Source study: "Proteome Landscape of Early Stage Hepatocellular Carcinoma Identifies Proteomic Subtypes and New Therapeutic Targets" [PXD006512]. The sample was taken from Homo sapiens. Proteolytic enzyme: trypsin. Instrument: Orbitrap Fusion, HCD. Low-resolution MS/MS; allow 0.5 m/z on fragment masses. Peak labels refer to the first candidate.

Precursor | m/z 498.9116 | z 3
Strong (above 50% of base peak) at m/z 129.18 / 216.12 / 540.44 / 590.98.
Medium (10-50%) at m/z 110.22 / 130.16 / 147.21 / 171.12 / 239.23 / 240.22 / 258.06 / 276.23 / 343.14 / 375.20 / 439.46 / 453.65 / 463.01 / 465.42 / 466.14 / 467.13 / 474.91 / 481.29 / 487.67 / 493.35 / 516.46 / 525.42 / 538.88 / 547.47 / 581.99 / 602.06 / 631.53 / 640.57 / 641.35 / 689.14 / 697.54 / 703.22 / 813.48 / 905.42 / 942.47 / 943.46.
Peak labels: y1 (147.21) | y2 (276.23) | y3 (375.20) | y5 (547.47) | y6(2+) (343.14) | y7 (813.48) | y8 (942.47) | y9(2+) (540.44) | y10(2+) (590.98) | y11(2+) (640.57) | y12(2+) (697.54) | b2 (216.12) | b8(2+) (474.91) | b9(2+) (525.42) | y1-H2O (129.18) | y8-H2O(2+) (463.01) | y10-H2O(2+) (581.99) | y11-H2O(2+) (631.53) | b9-H2O(2+) (516.46) | prec-H2O(3+) (493.35) | imm(H) (110.22) | y8 M+1 (943.46)
Sequence: TNVTHEEHTAVEK 99%
Calculated mass: 1493.7110 Da
Mass error: +1.3 ppm
Backbone bonds with an ion: 12 of 12
Source protein: Beta-chimaerin (CHN2, P52757)
Protein positions: 180-192
Organism: Homo sapiens
Neutral mass: 1493.713 Da
Order not fixed by the main ion series: none